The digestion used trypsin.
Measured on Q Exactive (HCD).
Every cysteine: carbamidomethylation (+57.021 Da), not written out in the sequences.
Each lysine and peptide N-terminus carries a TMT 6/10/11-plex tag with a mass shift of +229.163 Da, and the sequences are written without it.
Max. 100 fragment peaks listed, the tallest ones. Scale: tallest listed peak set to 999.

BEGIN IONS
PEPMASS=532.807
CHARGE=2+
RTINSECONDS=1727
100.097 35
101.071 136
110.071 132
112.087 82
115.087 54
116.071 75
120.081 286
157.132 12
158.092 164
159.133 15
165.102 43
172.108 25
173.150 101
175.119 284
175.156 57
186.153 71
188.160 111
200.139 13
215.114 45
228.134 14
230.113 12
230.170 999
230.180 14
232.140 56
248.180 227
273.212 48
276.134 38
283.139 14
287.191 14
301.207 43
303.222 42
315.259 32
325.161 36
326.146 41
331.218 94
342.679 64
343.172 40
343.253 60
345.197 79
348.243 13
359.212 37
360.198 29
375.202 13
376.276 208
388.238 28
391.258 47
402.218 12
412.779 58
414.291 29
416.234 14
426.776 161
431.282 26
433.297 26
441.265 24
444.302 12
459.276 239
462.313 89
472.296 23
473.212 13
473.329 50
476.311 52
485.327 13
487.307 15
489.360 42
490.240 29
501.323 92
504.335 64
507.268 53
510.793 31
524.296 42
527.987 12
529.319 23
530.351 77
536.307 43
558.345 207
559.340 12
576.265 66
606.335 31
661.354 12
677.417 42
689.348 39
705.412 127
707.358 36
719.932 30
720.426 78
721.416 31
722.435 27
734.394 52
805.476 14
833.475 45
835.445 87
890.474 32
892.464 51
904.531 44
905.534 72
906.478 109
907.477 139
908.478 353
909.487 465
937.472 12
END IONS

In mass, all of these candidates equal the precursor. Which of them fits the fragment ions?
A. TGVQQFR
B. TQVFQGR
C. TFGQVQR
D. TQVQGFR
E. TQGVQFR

The answer is B, TQVFQGR. Looking at matched b and y ions, we get 5 for A, 11 for B, 3 for C, 7 for D and 5 for E.

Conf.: near certain
Annotation:
| m/z | ion |
|---|---|
| 175.119 | y1+ |
| 232.140 | y2+ |
| 360.198 | y3+ |
| 507.268 | y4+ |
| 606.335 | y5+ |
| 734.394 | y6+ |
| 331.218 | b1+ |
| 459.276 | b2+ |
| 558.345 | b3+ |
| 705.412 | b4+ |
| 833.475 | b5+ |
| 158.092 | y1-NH3+ |
| 215.114 | y2-NH3+ |
| 343.172 | y3-NH3+ |
| 490.240 | y4-NH3+ |
| 441.265 | b2-H2O+ |
| 303.222 | a1+ |
| 431.282 | a2+ |
| 530.351 | a3+ |
| 677.417 | a4+ |
| 805.476 | a5+ |
| 524.296 | p-NH3++ |
| 375.202 | internal QVF |
| 101.071 | imm(Q) |
| 112.087 | imm(R-NH3) |
| 120.081 | imm(F) |
| 230.170 | cleaved tag |